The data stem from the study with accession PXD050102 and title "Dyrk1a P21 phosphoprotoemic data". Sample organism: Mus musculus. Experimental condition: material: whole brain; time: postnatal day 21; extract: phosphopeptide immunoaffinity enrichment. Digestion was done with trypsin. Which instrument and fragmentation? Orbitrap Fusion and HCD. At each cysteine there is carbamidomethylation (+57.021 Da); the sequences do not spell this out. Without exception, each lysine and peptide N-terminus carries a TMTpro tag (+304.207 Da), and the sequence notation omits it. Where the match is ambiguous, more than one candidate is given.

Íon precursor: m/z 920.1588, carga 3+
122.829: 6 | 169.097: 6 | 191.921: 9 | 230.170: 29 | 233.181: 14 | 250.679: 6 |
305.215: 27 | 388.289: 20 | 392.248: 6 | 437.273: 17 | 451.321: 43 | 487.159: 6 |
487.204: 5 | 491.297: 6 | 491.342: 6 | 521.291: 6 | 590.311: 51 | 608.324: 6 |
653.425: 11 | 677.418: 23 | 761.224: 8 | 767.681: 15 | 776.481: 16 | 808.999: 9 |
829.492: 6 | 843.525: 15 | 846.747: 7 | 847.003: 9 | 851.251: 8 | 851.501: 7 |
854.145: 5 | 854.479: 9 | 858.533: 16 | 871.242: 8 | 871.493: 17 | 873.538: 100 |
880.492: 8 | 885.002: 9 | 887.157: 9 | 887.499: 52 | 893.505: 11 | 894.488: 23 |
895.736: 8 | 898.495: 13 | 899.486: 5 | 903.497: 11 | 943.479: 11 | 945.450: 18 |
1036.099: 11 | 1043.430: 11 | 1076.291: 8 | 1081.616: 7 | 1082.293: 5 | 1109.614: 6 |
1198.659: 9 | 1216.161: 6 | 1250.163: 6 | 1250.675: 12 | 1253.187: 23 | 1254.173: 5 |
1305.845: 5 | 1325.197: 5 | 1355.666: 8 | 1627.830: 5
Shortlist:
- SES(ph)PEEPALEKPPLDK - very strong, 99%
Chemical formula: C101[13C]21H200N21[15N]6O41P
Monoisotopic mass: 2757.4659 Da
Precursor mass error: -4.1 ppm
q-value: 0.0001
Protein's organism: Mus musculus
Fragment matches: 451.32 y1 +K | 776.48 y4 +PLD | 873.54 y5 +P | 437.27 y5^2 | 1305.85 y6 +K | 653.43 y6^2 | 858.53 y10^2 | 1036.10 y13^2 +PEE | 392.25 b1 +S | 521.29 b2 +E | 1043.43 b6 | 943.48 b11^2 | 590.31 b3-H3PO4 | 945.45 b6-H3PO4 | 1355.67 b10-H3PO4 | 894.49 b11-H3PO4^2 | 887.50 precursor-H3PO4^3 | 169.10 int(PA) | 843.53 int(PALEK) | 305.22 whole tag